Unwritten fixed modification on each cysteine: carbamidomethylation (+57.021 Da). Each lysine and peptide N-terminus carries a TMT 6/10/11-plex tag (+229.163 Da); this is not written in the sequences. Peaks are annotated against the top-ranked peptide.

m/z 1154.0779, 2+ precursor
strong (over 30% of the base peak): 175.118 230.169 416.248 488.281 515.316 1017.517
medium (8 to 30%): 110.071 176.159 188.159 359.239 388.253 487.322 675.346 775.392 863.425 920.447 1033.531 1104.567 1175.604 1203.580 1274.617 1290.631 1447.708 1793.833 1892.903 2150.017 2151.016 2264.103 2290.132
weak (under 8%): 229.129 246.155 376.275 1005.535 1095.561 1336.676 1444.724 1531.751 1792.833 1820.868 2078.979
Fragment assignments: {"y1 +R": 175.118, "y2 +A": 246.155, "y3 +I": 359.239, "y4 +E": 488.281, "y7 +ATD": 775.392, "y9 +LE": 1017.517, "y11 +AD": 1203.580, "y12 +A": 1274.617, "y14 +GL": 1444.724, "y15 +S": 1531.751, "y17 +CT": 1792.833, "b1 +W": 416.248, "b2 +V": 515.316, "b3 +C": 675.346, "b5 +TS": 863.425, "b6 +G": 920.447, "b7 +L": 1033.531, "b8 +A": 1104.567, "b9 +A": 1175.604, "b10 +D": 1290.631, "y2-NH3": 229.129, "a1": 388.253, "a2": 487.322, "a7": 1005.535, "intact tag": 230.169}
Rank 1: WVCTSGLAADLEATDEIAR, probability 0.99
Mods: only the fixed ones; Elemental formula: C96[13C]4H160N25[15N]O34S; Mass error: -0.1 ppm; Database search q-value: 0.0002; Organism: Nematostella vectensis; Order not shown by the fragments: L11-E12, A13-D15

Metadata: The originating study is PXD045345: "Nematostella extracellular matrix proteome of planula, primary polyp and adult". The sample derives from Nematostella vectensis. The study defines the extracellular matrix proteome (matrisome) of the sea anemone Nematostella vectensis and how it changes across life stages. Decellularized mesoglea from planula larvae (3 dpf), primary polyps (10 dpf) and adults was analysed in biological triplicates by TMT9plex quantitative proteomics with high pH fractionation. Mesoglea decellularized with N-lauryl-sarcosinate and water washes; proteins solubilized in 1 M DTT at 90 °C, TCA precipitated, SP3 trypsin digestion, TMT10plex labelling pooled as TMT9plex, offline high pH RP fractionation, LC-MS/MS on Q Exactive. Sample details: material: decellularized mesoglea (extracellular matrix). Digestion enzyme: trypsin. Spectrometer: Q Exactive.